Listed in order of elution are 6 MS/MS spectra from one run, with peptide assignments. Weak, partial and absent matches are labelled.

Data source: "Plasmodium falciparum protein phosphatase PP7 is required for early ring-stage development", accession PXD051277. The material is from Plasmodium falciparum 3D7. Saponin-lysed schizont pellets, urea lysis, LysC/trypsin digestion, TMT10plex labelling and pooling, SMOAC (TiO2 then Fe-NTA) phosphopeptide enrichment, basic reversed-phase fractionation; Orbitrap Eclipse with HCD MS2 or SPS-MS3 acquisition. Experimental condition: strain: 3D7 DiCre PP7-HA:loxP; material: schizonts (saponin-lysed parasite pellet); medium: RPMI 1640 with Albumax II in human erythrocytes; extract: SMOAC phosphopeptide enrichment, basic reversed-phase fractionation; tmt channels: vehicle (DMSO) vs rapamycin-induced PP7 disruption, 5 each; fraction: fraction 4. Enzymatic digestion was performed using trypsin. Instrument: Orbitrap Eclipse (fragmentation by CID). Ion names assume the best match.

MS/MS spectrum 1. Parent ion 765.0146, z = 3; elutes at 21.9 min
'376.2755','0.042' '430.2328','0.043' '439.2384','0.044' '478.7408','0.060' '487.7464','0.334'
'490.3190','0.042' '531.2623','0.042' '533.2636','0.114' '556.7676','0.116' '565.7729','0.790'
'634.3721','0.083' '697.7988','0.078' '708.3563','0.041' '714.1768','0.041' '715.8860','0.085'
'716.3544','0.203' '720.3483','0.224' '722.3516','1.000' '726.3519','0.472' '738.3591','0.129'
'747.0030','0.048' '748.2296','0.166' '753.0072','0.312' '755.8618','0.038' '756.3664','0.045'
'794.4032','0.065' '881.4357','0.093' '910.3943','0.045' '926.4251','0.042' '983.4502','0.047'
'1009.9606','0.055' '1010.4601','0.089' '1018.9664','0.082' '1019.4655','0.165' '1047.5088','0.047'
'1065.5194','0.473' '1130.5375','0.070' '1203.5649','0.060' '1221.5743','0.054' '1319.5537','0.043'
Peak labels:
376.28	y1+
430.23	b6++
478.74	b7-H2O++
487.75	b7++
490.32	y2+
531.26	b8++
533.26	y8++
565.77	b9-H3PO4++
634.37	y4+
697.80	b11-H2O++
794.40	y5+
881.44	y6+
910.39	b16-H3PO4++
926.43	y16-H3PO4++
1047.51	y8-H2O+
1065.52	y8+
1130.54	b9-H3PO4+
1221.57	y10-H3PO4+
1319.55	y10+
Best hit: (tmt)-NSANSRDSS(ph)PSSC(cam)GSNK(tmt) (0.98)
Modified residues: a TMT 6/10/11-plex tag on the N-terminus, phosphorylation on S9, carbamidomethylation on C13 and a TMT 6/10/11-plex tag on K17

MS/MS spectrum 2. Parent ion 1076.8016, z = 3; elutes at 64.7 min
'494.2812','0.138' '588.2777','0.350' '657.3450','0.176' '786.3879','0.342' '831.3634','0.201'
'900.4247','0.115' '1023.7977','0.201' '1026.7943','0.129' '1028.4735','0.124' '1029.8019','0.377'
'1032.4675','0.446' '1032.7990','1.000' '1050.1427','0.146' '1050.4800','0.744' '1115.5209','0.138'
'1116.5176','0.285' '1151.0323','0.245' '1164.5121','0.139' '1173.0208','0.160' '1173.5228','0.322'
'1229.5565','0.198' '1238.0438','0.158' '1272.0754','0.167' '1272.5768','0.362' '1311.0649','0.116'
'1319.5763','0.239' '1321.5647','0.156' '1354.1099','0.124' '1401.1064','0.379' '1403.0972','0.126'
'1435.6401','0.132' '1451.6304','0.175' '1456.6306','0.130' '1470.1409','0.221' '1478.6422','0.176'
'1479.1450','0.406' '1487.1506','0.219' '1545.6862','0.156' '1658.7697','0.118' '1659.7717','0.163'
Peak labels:
494.28	b2+
588.28	y4+
657.35	b3+
786.39	b4+
831.36	y6+
900.42	b5+
1115.52	b7+
1173.02	y20-H3PO4++
1173.52	y20-H3PO4++ isotope
1229.56	b8+
1272.08	b20-H3PO4++
1272.58	b20-H3PO4++ isotope
1478.64	b23-H3PO4++
1479.15	b23-H3PO4++ isotope
1545.69	b11+
1658.77	b12+
1659.77	b12+ isotope
Best hit: (tmt)-TYYENTNNC(cam)GVLSNTNRS(ph)NEYYSR (0.50); or (tmt)-TYYENTNNC(cam)GVLS(ph)NTNRSNEYYSR (0.25); or (tmt)-TYYENTNNC(cam)GVLSNT(ph)NRSNEYYSR (0.10)

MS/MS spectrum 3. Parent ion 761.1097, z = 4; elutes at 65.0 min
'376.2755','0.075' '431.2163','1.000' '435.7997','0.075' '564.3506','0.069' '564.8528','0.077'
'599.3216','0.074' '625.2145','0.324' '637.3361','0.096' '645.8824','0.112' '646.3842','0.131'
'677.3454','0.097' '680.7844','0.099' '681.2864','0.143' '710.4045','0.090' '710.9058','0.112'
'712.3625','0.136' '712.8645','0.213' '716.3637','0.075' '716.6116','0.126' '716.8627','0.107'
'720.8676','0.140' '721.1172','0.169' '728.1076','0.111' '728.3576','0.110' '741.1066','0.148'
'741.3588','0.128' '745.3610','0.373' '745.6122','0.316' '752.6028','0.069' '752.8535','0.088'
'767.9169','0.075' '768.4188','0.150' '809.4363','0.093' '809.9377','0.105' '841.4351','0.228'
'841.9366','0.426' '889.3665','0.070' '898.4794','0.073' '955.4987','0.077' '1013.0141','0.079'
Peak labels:
376.28	y1+
435.80	y3++
564.35	y5++
564.85	y5++ isotope
645.88	y6++
646.38	y6++ isotope
677.35	b4-H3PO4+
710.40	y7++
710.91	y7++ isotope
767.92	y8++
809.44	y9-CH4SO++
809.94	y9-CH4SO++ isotope
841.44	y9++
841.94	y9++ isotope
889.37	b5+
Best hit: (tmt)-TNS(ph)YNEDNLM(ox)DEYEQHK(tmt)K(tmt) (0.70); or (tmt)-T(ph)NSYNEDNLM(ox)DEYEQHK(tmt)K(tmt) (0.15)

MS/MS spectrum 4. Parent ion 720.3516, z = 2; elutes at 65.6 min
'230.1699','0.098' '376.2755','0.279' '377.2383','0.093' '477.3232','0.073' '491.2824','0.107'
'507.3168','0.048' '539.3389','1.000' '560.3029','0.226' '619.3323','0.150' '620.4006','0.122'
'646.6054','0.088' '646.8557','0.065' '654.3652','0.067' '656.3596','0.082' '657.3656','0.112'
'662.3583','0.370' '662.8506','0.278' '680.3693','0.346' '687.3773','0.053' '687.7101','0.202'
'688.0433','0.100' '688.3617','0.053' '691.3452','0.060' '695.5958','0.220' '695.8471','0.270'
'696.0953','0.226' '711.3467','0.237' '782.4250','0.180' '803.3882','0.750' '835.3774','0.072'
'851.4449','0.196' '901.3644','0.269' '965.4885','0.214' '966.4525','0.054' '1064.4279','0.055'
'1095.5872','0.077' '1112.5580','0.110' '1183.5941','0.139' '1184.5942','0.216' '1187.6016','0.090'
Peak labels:
230.17	cleaved tag
376.28	y1+
377.24	b1+
491.28	b2+
539.34	y2+
560.30	b3-H3PO4+
654.37	y3+
688.36	b4-H3PO4+
711.35	precursor-H2O++
782.43	y4+
803.39	b5-H3PO4+
851.44	y5-H3PO4+
901.36	b5+
965.49	y6-H3PO4+
966.45	b6-H3PO4+
1064.43	b6+
Best hit: (tmt)-FNS(ph)QDYK(tmt) (0.99)
Modified residues: a TMT 6/10/11-plex tag on the N-terminus, phosphorylation on S3 and a TMT 6/10/11-plex tag on K7; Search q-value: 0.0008

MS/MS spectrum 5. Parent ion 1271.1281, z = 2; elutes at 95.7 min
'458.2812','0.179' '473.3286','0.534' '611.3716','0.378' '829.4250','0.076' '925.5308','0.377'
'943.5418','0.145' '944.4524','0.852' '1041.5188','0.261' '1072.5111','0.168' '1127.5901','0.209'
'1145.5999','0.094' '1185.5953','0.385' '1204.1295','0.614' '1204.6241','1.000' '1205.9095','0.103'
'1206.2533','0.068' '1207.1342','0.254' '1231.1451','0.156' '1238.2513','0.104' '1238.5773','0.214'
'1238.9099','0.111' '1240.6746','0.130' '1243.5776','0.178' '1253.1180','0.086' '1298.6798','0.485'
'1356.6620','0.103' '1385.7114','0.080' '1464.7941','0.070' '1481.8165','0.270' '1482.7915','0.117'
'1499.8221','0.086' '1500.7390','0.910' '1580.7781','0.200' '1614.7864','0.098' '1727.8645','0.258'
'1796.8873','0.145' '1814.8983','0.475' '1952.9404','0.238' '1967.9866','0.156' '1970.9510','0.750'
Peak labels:
458.28	b2+
473.33	y2+
829.43	b5+
943.54	y7-H3PO4+
944.45	b6+
1041.52	y7+
1072.51	b7+
1145.60	y9-H3PO4+
1185.60	b8+
1243.58	y9+
1298.68	b9+
1356.66	y10+
1385.71	b10+
1499.82	y12-H3PO4+
1500.74	b11+
1580.78	y12-NH3+
1614.79	b12+
1727.86	b13+
1796.89	b14-H2O+
1814.90	b14+
1970.95	b16-H3PO4+
Best hit: (tmt)-IDEQNDQIISDNLSSS(ph)PK(tmt) (0.95)
Modified residues: a TMT 6/10/11-plex tag on the N-terminus, phosphorylation on S16 and a TMT 6/10/11-plex tag on K18; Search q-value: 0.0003

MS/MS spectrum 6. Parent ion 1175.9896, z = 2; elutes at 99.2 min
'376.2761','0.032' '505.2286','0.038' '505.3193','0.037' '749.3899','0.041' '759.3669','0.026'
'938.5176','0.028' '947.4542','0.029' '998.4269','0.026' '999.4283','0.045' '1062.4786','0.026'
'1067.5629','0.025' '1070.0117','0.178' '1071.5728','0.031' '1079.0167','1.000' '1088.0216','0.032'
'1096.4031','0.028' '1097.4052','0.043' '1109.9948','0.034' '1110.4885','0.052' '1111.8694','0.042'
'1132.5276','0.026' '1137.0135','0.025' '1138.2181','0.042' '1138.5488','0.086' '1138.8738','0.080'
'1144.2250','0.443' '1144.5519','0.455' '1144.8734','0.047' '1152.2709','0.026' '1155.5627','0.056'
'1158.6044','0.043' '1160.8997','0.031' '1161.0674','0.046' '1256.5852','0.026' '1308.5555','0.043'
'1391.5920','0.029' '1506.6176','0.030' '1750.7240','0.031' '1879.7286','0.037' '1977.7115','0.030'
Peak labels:
376.28	y1+
505.32	y2+
998.43	b6-H3PO4+
1071.57	y8-NH3+
1096.40	b6+
Best hit: (tmt)-NYC(cam)FS(ph)DS(ph)PSNGIDEK(tmt) (0.45); or (tmt)-NYC(cam)FS(ph)DSPS(ph)NGIDEK(tmt) (0.10)